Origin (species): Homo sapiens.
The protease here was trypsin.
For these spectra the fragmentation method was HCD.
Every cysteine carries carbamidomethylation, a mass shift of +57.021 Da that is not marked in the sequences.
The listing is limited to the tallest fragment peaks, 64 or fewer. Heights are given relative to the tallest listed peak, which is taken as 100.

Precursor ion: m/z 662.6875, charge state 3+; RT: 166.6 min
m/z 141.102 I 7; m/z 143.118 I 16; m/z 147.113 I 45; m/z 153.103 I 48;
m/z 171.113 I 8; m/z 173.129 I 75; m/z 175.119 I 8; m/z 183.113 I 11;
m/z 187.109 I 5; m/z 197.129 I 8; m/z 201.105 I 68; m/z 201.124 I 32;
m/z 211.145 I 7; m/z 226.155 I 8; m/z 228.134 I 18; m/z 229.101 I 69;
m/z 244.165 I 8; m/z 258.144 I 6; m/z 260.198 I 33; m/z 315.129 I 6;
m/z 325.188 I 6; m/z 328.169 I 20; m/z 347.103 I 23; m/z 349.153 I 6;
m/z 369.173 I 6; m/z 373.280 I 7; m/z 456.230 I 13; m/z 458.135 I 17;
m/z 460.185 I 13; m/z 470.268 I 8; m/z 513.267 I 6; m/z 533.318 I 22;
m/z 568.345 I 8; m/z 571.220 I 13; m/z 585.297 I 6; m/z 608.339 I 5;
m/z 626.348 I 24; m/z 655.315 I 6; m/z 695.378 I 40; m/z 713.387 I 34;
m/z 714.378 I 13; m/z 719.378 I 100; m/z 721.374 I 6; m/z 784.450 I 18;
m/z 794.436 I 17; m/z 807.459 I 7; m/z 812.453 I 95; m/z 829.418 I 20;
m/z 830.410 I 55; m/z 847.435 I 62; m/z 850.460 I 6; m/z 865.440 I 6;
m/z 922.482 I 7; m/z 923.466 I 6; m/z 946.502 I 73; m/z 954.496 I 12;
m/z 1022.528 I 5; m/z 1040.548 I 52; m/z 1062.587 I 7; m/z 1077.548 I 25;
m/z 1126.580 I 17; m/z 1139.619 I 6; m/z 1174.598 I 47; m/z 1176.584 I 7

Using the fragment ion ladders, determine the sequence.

Charge 3+ and m/z 662.6875 put the neutral mass of the precursor at 1985.041 Da.

y ions in order from the C-terminus, measured from water plus a proton (19.018):
y1 147.113: +128.095 = K
y2 260.198: +113.085 = L/I
y3 373.280: +113.082 = L/I
y4 533.318: +160.038 = C(+57.02)
y? 719.378: +186.060 = a gap (could be W, or A + D, or E + G, in either order)
y? 847.435: +128.057 = Q
y? 946.502: +99.067 = V
y? 1077.548: +131.046 = M
y? 1174.598: +97.050 = P
Intact peptide (MH+) less the final y ion: 811.45 = a gap (residues unknown)

In the b series, reading runs from the N-terminus and begins at a proton (1.007):
b2 258.144: +257.137 = a gap (could be E + K, or R + T, in either order)
b? 513.267: +255.123 = a gap (residues unknown)
b? 626.348: +113.081 = L/I
b? 713.387: +87.039 = S
b? 812.453: +99.066 = V
b? 1040.548: +228.095 = a gap (could be D + L/I, or E + V, or M + P, or N + N, in either order)
b? 1139.619: +99.071 = V

Together the steps give [257.137 Da][255.123 Da]LSVPMVQ[186.060 Da]CLLK, with each open stretch written as its mass. Leu and Ile weigh the same, so both are written L.

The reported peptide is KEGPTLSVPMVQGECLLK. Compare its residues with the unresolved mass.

257.137: KE, 257.138 by calculation
255.123: GPT, 255.122 by calculation
186.060: GE, 186.064 by calculation
Its calculated mass is 1985.033 Da, and the precursor gives 1985.041.

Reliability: 99%
Interpreted peaks: 147.113 = y1; 260.198 = y2; 373.280 = y3; 533.318 = y4; 719.378 = y6; 847.435 = y7; 946.502 = y8; 1077.548 = y9; 1174.598 = y10; 258.144 = b2; 513.267 = b5; 626.348 = b6; 713.387 = b7; 812.453 = b8; 1040.548 = b10; 1139.619 = b11; 829.418 = y7-H2O; 830.410 = y7-NH3; 608.339 = b6-H2O; 695.378 = b7-H2O; 794.436 = b8-H2O; 1022.528 = b10-H2O; 173.129 = internal LS-CO; 183.113 = internal LS-H2O; 187.109 = internal SV; 197.129 = internal VP; 201.105 = internal PM-CO; 201.124 = internal LS; 228.134 = internal VQ; 229.101 = internal PM; 315.129 = internal QGE; 328.169 = internal VPM; 347.103 = internal GEC; 456.230 = internal PMVQ; 460.185 = internal GECL